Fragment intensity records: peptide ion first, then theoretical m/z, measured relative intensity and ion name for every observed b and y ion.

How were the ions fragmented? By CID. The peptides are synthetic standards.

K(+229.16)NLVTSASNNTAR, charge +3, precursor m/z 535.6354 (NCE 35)
175.119 8 y1+
246.156 6 y2+
293.200 10 b3++
331.664 2 y6++
342.734 77 b4++
347.204 8 y3+
367.183 2 y7++
393.258 47 b5++
410.699 10 y8++
436.774 24 b6++
461.247 61 y4+
472.308 90 b2+
510.757 15 y10++
515.808 51 b8++
567.299 3 y11++
572.830 16 b9++
575.290 25 y5+
585.392 72 b3+
624.321 13 y12++
629.851 10 b10++
662.322 100 y6+
680.375 24 b11++
684.461 40 b4+
715.894 21 b12++
733.359 28 y7+
785.508 16 b5+
820.391 22 y8+
872.540 2 b6+
921.438 52 y9+

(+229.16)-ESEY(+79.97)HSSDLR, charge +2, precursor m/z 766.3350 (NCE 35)
288.203 74 y2+
289.151 5 y5++
357.680 8 y6++
359.213 7 b1+
403.230 3 y3+
446.245 10 b2+
478.192 7 b5++
479.195 6 y7++
490.262 11 y4+
521.708 10 b6++
543.716 4 y8++
565.224 14 b7++
575.287 19 b3+
577.294 16 y5+
587.232 15 y9++
622.737 12 b8++
679.279 44 b9++
714.353 100 y6+
818.317 6 b4+
955.376 9 b5+
957.383 12 y7+
1042.408 6 b6+
1086.425 2 y8+
1129.440 7 b7+
1173.457 18 y9+
1244.467 81 b8+
1357.551 22 b9+

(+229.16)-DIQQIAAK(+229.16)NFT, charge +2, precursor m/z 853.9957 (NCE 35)
345.197 52 b1+
458.281 29 b2+
586.340 47 b3+
663.911 68 b8++
714.398 80 b4+
720.932 100 b9++
738.435 35 y4+
794.467 80 b10++
809.472 49 y5+
827.482 64 b5+
880.509 92 y6+
898.520 52 b6+
969.557 31 b7+
993.593 45 y7+
1121.652 32 y8+
1249.710 33 y9+
1326.815 2 b8+
1362.794 22 y10+

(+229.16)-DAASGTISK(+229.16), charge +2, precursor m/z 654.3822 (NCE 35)
339.223 1 y4++
345.197 61 b1+
376.276 48 y1+
411.250 3 y6++
416.234 43 b2+
446.769 2 y7++
463.308 100 y2+
487.271 74 b3+
574.303 40 b4+
576.392 57 y3+
631.325 68 b5+
677.440 19 y4+
732.373 32 b6+
734.461 50 y5+
821.493 67 y6+
845.457 43 b7+
892.530 52 y7+
932.489 20 b8+
963.567 62 y8+

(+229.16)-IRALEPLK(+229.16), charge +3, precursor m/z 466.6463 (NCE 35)
250.181 5 b2++
285.700 4 b3++
293.710 7 y3++
342.242 8 b4++
343.254 2 b1+
376.276 21 y1+
406.763 100 b5++
455.290 5 b6++
489.360 10 y2+
499.355 1 b2+
511.832 5 b7++
586.413 62 y3+
715.455 2 y4+
812.519 5 b5+
828.539 1 y5+
1022.656 1 b7+

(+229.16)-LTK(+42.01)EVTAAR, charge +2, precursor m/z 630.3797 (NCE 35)
246.156 5 y2+
259.158 1 y5++
317.193 10 y3+
343.254 63 b1+
372.229 13 b4++
408.732 2 y7++
418.241 20 y4+
421.763 3 b5++
444.302 27 b2+
459.256 3 y8++
472.287 43 b6++
507.805 9 b7++
517.309 86 y5+
543.324 5 b8++
614.407 38 b3+
646.352 20 y6+
743.450 100 b4+
816.457 21 y7+
842.518 31 b5+
917.505 56 y8+
943.566 18 b6+
1014.603 14 b7+
1085.640 19 b8+

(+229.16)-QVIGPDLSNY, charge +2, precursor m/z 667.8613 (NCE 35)
296.124 11 y2+
358.229 7 b1+
383.156 17 y3+
457.297 49 b2+
496.240 4 y4+
570.381 100 b3+
611.267 7 y5+
627.403 13 b4+
708.320 9 y6+
765.341 67 y7+
839.482 18 b6+
878.425 38 y8+
952.567 48 b7+
977.494 4 y9+
1039.599 32 b8+
1153.641 5 b9+

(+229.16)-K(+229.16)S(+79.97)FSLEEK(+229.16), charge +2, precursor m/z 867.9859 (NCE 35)
376.276 64 y1+
587.428 55 b1+
634.361 26 y3+
680.352 6 b7++
747.445 26 y4+
754.426 4 b2+
834.477 46 y5+
901.495 3 b3+
981.545 100 y6+
988.527 2 b4+
1101.611 8 b5+
1148.544 20 y7+
1230.654 34 b6+
1359.696 29 b7+

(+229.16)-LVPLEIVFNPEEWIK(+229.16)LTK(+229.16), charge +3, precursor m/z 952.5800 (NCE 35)
343.254 14 b1+
376.276 6 y1+
442.323 26 b2+
474.336 5 y4++
477.323 8 y2+
530.878 3 y5++
590.407 7 y3+
623.918 12 y6++
652.460 4 b4+
688.439 6 y7++
752.961 3 y8++
781.502 15 b5+
801.487 25 y9++
858.508 10 y10++
894.586 12 b6+
932.043 18 y11++
981.577 10 y12++
993.655 10 b7+
1038.119 11 y13++
1060.749 8 y5+
1102.640 5 y14++
1133.666 13 b15++
1140.723 6 b8+
1159.182 2 y15++
1190.208 10 b16++
1207.709 100 y16++
1240.732 6 b17++
1246.829 6 y6+
1254.766 11 b9+
1257.243 9 y17++
1351.819 13 b10+
1375.871 4 y7+
1601.967 11 y9+
1609.904 2 b12+
1716.010 4 y10+
1863.078 3 y11+

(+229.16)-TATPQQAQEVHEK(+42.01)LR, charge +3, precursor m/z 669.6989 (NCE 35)
229.658 1 y3++
288.203 5 y2+
331.218 5 b1+
362.709 21 y5++
402.255 12 b2+
412.243 11 y6++
458.309 22 y3+
476.764 2 y7++
503.303 100 b3+
540.793 5 y8++
576.312 71 y9++
587.351 49 y4+
600.355 3 b4+
640.341 4 y10++
704.371 2 y11++
710.873 24 b11++
724.410 86 y5+
728.414 40 b5+
752.897 18 y12++
775.394 19 b12++
803.421 3 y13++
823.478 47 y6+
838.939 10 y14++
856.473 43 b6+
860.447 24 b13++
916.989 77 b14++
927.510 83 b7+
952.521 40 y7+
1055.568 6 b8+
1080.580 29 y8+
1151.617 21 y9+
1184.611 11 b9+
1279.675 5 y10+
1283.679 14 b10+

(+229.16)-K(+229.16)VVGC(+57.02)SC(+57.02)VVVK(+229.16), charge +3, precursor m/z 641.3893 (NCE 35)
294.218 6 b1++
343.752 10 b2++
376.276 35 y1+
393.286 17 b3++
421.797 6 b4++
475.344 62 y2+
501.812 18 b5++
545.328 20 b6++
574.413 69 y3+
587.428 6 b1+
625.344 86 b7++
673.481 24 y4+
674.878 100 b8++
686.497 4 b2+
724.412 70 b9++
773.946 26 b10++
785.565 5 b3+
833.512 10 y5+
842.586 3 b4+
920.544 9 y6+
1002.617 3 b5+
1080.574 2 y7+
1089.649 3 b6+
1137.596 10 y8+
1236.664 3 y9+
1249.680 1 b7+
1335.733 1 y10+
1348.748 2 b8+
1447.817 2 b9+

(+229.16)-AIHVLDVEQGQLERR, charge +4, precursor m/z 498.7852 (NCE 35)
166.114 4 y2++
175.119 1 y1+
276.179 39 b3++
301.207 3 b1+
325.713 22 b4++
331.220 3 y2+
382.255 5 b5++
414.291 23 b2+
439.768 8 b6++
443.746 6 y7++
481.263 2 y12+++
489.303 2 b7++
508.268 4 y8++
526.950 2 y13+++
551.350 30 b3+
553.824 5 b8++
557.802 26 y9++
606.674 2 b14+++
615.315 61 y10++
617.853 1 b9++
650.419 2 b4+
671.857 100 y11++
710.393 2 b11++
721.392 29 y12++
766.935 1 b12++
831.457 7 b13++